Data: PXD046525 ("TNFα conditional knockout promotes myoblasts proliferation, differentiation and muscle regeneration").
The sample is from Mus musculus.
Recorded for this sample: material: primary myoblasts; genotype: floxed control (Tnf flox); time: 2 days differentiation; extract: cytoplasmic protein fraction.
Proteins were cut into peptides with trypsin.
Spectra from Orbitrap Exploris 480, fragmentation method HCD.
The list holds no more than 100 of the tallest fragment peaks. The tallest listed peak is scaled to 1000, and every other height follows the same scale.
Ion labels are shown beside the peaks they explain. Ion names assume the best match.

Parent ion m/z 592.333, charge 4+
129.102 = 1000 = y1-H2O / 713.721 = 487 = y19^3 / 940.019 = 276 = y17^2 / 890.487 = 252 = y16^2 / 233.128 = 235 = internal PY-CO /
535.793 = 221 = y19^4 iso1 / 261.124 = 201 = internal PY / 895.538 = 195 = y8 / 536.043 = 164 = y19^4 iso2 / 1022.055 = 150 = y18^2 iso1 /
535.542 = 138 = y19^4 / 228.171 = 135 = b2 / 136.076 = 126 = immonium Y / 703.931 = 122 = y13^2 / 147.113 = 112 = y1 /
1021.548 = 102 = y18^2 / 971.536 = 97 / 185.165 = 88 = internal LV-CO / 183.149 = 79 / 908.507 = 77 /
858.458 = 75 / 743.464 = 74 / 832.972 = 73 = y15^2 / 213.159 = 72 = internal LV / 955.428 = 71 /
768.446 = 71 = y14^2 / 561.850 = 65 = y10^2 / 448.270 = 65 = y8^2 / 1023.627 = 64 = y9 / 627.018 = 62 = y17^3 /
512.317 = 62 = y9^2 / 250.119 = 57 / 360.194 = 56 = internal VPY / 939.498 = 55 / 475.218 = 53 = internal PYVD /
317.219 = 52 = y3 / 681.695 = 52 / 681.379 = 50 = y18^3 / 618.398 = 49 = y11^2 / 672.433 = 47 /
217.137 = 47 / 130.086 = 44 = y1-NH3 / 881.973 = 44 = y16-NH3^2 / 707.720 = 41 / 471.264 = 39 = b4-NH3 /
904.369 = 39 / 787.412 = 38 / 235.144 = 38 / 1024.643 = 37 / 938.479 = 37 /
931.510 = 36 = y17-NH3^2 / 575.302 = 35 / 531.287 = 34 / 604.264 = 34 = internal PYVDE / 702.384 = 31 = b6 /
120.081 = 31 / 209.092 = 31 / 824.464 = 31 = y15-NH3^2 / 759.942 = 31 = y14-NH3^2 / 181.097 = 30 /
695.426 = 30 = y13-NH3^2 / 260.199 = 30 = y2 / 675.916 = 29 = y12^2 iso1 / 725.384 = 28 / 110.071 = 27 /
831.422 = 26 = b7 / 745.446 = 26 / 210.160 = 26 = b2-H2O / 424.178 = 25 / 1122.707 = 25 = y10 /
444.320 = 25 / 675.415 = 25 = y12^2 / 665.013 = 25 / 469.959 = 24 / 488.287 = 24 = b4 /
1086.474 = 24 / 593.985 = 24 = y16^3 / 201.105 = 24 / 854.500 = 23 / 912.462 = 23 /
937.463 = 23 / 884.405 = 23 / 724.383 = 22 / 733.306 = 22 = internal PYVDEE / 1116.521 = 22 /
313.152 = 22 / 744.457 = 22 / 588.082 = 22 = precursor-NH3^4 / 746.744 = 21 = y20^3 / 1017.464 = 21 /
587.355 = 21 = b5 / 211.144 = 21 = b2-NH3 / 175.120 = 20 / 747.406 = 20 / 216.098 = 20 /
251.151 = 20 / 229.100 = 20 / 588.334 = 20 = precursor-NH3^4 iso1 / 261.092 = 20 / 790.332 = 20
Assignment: KVPYVDEEGNLVKPLRPN(deam)GIK
Conf.: fairly high, 90%
Elemental formula: C107H176N28O32 | Calculated monoisotopic mass: 2365.3005 Da | Organism: Mus musculus | Precursor neutral mass: 2365.303 Da